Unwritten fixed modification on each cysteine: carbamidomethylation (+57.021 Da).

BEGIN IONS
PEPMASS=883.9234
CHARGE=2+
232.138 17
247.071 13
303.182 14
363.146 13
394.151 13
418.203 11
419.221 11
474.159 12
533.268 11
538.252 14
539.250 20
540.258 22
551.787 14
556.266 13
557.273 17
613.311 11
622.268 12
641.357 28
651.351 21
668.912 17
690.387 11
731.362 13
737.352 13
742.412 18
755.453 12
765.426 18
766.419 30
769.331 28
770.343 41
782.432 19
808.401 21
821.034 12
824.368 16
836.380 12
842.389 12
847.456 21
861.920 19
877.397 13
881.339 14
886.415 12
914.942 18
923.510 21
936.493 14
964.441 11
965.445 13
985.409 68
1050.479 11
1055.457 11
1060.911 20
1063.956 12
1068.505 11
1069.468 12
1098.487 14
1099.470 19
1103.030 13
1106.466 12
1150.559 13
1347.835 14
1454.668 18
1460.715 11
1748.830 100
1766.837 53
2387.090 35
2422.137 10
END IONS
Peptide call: QALQDLLSEYMGN[Deamidated]AGR - 98%
PTMs: deamidation on N13
Backbone bonds with an ion: 8 of 15
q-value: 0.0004
Source protein: Catenin alpha-1 (Ctnna1, P26231)
Residues: 342-357
Organism: Mus musculus
Precursor neutral mass: 1765.832 Da
Ions assigned: y9+ = 985.409 | precursor+ = 1766.837 | y7+ = 769.331 | b6-H2O+ = 651.351 | b5-NH3+ = 539.250 | b7+ = 782.432 | b7-NH3+ = 765.426 | y13+ = 1454.668 | y2+ = 232.138 | b5-H2O+ = 538.252 | y8-NH3+ = 881.339 | y10+ = 1098.487 | y3+ = 303.182 | b5+ = 556.266 | y4+ = 418.203

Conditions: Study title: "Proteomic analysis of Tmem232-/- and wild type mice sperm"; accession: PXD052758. Organism of origin: Mus musculus. Experimental condition: material: sperm from caudal epididymis; time: 8 weeks old; multiplexed genotypes: Tmem232 knockout and wild type. The proteins had been digested by trypsin. Run on timsTOF Pro. The peak lists were processed by MaxQuant, which moves fragments of known charge to their 1+ m/z.